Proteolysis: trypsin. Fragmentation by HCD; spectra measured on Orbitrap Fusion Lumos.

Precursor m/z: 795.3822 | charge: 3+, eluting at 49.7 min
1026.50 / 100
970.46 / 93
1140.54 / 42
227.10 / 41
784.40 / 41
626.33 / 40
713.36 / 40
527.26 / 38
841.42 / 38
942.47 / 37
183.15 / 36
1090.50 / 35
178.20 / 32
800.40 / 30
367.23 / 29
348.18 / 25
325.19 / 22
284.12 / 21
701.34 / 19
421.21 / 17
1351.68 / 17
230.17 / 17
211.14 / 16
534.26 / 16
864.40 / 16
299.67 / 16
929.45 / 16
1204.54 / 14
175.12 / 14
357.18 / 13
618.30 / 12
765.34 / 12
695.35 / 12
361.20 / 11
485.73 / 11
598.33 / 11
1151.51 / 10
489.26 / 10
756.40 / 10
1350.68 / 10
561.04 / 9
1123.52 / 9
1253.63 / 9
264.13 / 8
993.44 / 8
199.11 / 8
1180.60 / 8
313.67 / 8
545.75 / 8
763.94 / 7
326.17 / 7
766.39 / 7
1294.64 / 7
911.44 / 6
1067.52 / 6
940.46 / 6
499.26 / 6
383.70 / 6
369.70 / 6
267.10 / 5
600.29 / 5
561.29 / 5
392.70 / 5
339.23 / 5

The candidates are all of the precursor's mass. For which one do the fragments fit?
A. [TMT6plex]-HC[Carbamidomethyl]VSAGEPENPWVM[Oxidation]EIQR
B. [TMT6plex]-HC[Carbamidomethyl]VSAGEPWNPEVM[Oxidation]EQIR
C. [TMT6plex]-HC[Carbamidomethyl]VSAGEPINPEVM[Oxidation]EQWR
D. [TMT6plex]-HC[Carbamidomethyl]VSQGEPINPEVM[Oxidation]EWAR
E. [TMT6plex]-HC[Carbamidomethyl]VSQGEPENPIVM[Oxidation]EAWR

C. b and y ions matched to peaks: 18 for A, 17 for B, 28 for C, 12 for D and 12 for E.

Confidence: 0.99
Fragment ions: y1 = 175.12, y2 = 361.20, y3 = 489.26, y4 = 618.30, y5 = 765.34, y6 = 864.40, y7 = 993.44, y8 = 1090.50, y8(2+) = 545.75, y9 = 1204.54, y16(2+) = 929.45, b1 = 367.23, b2 = 527.26, b2(2+) = 264.13, b3 = 626.33, b3(2+) = 313.67, b4 = 713.36, b4(2+) = 357.18, b5 = 784.40, b5(2+) = 392.70, b6 = 841.42, b6(2+) = 421.21, b7 = 970.46, b7(2+) = 485.73, b8 = 1067.52, b8(2+) = 534.26, b9 = 1180.60, b10 = 1294.64, y4-H2O = 600.29, y5-CH4SO = 701.34, y6-CH4SO = 800.40, y8-CH4SO = 1026.50, y9-CH4SO = 1140.54, y10-CH4SO = 1253.63, y11-CH4SO = 1350.68, b4-H2O = 695.35, b4-H2O(2+) = 348.18, b5-H2O = 766.39, b5-H2O(2+) = 383.70, a1 = 339.23, a2 = 499.26, a3 = 598.33, a5 = 756.40, a7 = 942.47, int. PI-CO = 183.15, int. EP-CO = 199.11, int. PI = 211.14, int. EP = 227.10, int. GEP = 284.12, int. PIN = 325.19, int. PEV = 326.17, tag ion = 230.17